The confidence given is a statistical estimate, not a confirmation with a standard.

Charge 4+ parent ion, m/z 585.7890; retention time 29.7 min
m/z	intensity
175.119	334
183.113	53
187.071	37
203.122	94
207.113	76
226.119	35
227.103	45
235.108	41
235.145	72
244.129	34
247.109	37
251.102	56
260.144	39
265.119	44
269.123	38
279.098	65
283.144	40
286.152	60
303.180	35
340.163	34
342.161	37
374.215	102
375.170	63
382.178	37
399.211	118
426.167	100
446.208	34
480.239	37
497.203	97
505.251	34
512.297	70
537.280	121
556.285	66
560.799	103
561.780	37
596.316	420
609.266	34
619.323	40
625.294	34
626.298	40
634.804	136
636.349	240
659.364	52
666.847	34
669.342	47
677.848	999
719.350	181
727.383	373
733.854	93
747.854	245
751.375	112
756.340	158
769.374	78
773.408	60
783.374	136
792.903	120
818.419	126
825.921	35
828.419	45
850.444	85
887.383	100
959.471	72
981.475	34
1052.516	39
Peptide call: MKDYFAMVYANRVDVYAQR
Assignment confidence: secure, 99%
Next best: none
Modifications: none | Formula: C105H158N28O29S2 | Precursor mass error: +3.3 ppm | Intensity explained: 64% | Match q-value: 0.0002 | Observed mass: 2339.127 Da
Fragment annotation:
677.848 → y(11) 2+
596.316 → y(10) 2+
727.383 → y(12) 2+
175.119 → y(1)
636.349 → y(5)
756.340 → b(6)
537.280 → y(4)
792.903 → y(13) 2+
751.375 → y(6)
560.799 → y(9) 2+
374.215 → y(3)
426.167 → int DYF
887.383 → b(7)
497.203 → int DYFA
850.444 → y(7)
207.113 → int YA-CO
279.098 → int DY
375.170 → b(3)
286.152 → y(2)-NH3
251.102 → int DY-CO
669.342 → y(11)-NH3 2+
828.419 → y(14) 2+
235.108 → int YA
619.323 → y(5)-NH3
260.144 → b(2)
382.178 → int YFA
303.180 → y(2)
505.251 → int YANR
244.129 → int KD
Likely co-fragmented peptide: SGRYENYRIEPEAIEYGENFISHR/5 at m/z 586.69, with y(3) 399.211, y(4) 512.297, y(5) 659.364, y(6) 773.408, y(8) 959.471

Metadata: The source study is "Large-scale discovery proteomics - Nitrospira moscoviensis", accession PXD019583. Species sampled: Nitrospira moscoviensis. Recorded for this sample: strain: M-1; genome: NZ_CP011801.1; material: cells; medium: NOB mineral salts medium with nitrite; setting: membrane bioreactor, steady state; extract: membrane protein fraction (DDM solubilised). Proteins were cut into peptides with trypsin. Instrument of acquisition: Q Exactive.